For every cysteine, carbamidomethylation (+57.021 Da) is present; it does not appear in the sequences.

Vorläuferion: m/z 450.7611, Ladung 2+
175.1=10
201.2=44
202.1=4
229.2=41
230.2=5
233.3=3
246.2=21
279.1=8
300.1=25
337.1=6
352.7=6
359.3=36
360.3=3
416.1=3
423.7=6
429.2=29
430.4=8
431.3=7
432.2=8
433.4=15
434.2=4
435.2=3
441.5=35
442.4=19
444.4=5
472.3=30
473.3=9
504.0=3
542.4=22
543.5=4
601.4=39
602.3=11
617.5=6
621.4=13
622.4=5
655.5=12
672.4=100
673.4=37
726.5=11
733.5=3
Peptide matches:
  DLAEIIAR	very strong, 99%
Mods: none | Elemental formula: C39H69N11O13 | Calculated monoisotopic mass: 899.5076 Da | Intensity explained: 79% | Backbone bonds with an ion: 6 of 7 | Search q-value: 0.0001 | Precursor neutral mass: 899.508 Da
Fragment ions: 175.1: y1 | 201.2: a2 | 229.2: b2 | 246.2: y2 | 300.1: b3 | 359.3: y3 | 360.3: y3 M+1 | 429.2: b4 | 441.5: p-H2O++ | 472.3: y4 | 473.3: y4 M+1 | 542.4: b5 | 543.5: b5 M+1 | 601.4: y5 | 602.3: y5 M+1 | 655.5: b6 | 672.4: y6 | 673.4: y6 M+1 | 726.5: b7

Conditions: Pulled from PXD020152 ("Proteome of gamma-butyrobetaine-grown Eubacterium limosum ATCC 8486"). Source organism: Eubacterium limosum. Cleavage enzyme: trypsin. Acquired on Orbitrap Fusion. Low-resolution MS/MS; allow 0.5 m/z on fragment masses.